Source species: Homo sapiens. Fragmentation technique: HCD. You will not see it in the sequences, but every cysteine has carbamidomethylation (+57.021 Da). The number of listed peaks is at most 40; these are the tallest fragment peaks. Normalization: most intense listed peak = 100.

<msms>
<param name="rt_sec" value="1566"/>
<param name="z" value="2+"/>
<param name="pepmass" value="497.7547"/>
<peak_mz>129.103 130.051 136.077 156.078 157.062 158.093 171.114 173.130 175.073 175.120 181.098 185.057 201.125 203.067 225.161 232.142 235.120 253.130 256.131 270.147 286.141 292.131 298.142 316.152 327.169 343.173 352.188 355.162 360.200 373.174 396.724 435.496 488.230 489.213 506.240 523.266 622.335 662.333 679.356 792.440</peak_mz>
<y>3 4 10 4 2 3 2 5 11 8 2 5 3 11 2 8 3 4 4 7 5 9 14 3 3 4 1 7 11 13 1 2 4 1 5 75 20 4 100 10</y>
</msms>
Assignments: [(175.120, "y1+ +R"), (232.142, "y2+ +G"), (360.200, "y3+ +Q"), (523.266, "y4+ +Y"), (622.335, "y5+ +V"), (679.356, "y6+ +G"), (792.440, "y7+ +L"), (396.724, "y7++"), (203.067, "b2+ +DS"), (316.152, "b3+ +L"), (373.174, "b4+ +G"), (158.093, "y1-NH3+"), (343.173, "y3-NH3+"), (506.240, "y4-NH3+"), (662.333, "y6-NH3+"), (185.057, "b2-H2O+"), (298.142, "b3-H2O+"), (355.162, "b4-H2O+"), (175.073, "a2+"), (171.114, "internal LG"), (173.130, "internal SL-CO"), (201.125, "internal SL"), (292.131, "internal YQ"), (136.077, "imm Y")]
Peptide: DSLGVYQGR (99%)
Modified residues: none | Elemental formula: C42H67N13O15 | Precursor error: +6.9 ppm | Cleavages seen: 7 of 8 | Protein match: Enhancer of mRNA-decapping protein 3 (EDC3, Q96F86) | Species: Homo sapiens | Neutral mass: 993.495 Da | Stretches of unproven order: D1-S2